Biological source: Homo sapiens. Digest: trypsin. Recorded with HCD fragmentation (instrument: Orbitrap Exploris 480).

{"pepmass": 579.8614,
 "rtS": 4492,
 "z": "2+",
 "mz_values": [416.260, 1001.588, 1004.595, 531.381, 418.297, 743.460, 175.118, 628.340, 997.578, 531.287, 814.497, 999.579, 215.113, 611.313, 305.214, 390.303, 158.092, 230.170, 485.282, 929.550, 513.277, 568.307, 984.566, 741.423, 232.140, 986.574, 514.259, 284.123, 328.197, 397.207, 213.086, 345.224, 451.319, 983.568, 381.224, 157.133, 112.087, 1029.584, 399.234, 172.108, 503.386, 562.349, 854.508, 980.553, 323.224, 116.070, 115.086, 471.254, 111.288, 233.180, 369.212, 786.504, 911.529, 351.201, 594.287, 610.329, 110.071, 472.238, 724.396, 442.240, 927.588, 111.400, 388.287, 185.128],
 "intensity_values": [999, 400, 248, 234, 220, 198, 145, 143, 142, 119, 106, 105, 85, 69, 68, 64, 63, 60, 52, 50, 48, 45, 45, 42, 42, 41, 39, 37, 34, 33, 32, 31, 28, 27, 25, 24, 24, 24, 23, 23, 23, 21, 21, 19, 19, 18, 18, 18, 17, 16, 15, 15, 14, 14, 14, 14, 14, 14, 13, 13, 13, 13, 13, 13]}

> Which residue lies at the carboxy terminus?
R, that is, arginine.

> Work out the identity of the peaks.
175.118 y1 +R; 232.140 y2 +G; 345.224 y3 +I; 416.260 y4 +A; 531.287 y5 +N[Deamidated]; 628.340 y6 +P; 741.423 y7 +L; 418.297 b1 +[TMTpro]-L; 531.381 b2 +L; 743.460 b4 +PN[Deamidated]; 814.497 b5 +A; 927.588 b6 +I; 158.092 y1-NH3; 215.113 y2-NH3; 328.197 y3-NH3; 399.234 y4-NH3; 514.259 y5-NH3; 611.313 y6-NH3; 724.396 y7-NH3; 390.303 a1; 503.386 a2; 786.504 a5; 157.133 internal-AI-CO; 185.128 internal-AI; 213.086 internal-PN[Deamidated]; 284.123 internal-PN[Deamidated]A; 397.207 internal-LPN[Deamidated]A; 112.087 immonium R-NH3; 305.214 cleaved tag

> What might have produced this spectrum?
[TMTpro]-LLPN[Deamidated]AIGR
Confidence: 99%
Other contenders: n/a

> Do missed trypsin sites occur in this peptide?
None were missed.

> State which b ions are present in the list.
b1, b2, b4, b5 and b6.

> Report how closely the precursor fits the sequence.
That is an error of -0.9 ppm, since the calculated m/z is 579.8619.